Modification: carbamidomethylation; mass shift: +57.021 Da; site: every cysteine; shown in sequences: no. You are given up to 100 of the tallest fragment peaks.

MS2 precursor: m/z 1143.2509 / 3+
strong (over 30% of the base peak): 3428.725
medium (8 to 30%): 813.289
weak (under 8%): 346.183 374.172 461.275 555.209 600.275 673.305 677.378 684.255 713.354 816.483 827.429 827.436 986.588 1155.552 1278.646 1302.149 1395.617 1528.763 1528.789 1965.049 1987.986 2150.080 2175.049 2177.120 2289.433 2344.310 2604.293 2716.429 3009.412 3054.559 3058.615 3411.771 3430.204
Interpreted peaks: 677.378: y6 | 1278.646: y12 | 3054.559: y29 | 374.172: b3 +[Formyl]-MIT | 600.275: b5 +PE | 713.354: b6 +L | 2150.080: b20 | 3009.412: b29-NH3 | 346.183: a3
Interpretation: [Formyl]-MITPELIPSPFAAQGDKDPIPQTSSTGFANLR (prob. 0.35)
Observed mass: 3426.731 Da

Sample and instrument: enzyme=trypsin. Data were collected on timsTOF HT.